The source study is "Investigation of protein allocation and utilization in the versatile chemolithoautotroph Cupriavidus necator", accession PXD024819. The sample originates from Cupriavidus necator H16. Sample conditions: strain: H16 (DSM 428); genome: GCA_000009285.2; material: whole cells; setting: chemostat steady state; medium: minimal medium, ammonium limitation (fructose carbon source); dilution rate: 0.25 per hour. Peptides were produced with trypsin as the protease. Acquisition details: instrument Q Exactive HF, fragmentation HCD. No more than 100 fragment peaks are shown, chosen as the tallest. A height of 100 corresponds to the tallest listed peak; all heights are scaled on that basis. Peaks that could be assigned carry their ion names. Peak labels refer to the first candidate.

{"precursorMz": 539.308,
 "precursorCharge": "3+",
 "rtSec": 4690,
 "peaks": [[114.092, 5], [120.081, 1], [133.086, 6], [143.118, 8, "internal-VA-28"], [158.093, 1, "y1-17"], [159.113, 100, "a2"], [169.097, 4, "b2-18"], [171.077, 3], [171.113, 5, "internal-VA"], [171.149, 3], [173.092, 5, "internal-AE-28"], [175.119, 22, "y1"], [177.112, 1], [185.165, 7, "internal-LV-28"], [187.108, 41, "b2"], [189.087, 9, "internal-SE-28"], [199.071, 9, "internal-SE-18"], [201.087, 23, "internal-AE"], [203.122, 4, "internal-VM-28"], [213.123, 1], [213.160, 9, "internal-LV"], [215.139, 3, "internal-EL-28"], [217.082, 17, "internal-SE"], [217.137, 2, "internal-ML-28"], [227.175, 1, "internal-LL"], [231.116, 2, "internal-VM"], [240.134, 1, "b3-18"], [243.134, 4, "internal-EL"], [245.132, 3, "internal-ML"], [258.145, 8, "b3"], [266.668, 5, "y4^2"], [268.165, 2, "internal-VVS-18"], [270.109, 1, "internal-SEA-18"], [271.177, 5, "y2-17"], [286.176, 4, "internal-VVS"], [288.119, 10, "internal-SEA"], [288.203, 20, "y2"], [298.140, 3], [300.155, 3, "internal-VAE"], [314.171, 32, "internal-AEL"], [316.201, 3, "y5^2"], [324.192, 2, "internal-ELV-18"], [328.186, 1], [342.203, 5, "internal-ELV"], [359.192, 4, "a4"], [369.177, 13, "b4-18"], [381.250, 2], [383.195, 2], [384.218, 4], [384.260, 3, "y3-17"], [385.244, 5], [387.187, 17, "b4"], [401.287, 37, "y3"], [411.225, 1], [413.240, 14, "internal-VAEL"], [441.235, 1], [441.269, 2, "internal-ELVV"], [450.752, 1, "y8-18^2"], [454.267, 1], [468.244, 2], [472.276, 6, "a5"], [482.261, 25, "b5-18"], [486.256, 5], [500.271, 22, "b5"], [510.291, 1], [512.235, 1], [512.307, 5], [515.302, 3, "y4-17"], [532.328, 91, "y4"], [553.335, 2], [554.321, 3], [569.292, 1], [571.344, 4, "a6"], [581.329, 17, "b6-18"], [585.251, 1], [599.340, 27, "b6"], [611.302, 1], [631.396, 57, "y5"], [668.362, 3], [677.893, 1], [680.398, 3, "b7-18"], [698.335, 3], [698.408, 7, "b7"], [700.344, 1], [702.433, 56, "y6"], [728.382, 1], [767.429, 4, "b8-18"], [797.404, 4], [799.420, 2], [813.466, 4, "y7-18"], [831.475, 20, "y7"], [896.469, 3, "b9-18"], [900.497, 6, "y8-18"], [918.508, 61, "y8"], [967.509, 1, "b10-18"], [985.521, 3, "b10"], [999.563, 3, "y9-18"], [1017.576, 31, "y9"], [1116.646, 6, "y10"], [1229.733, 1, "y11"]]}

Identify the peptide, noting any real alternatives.
SVAELVVSEAVMLLR (firm, 99%)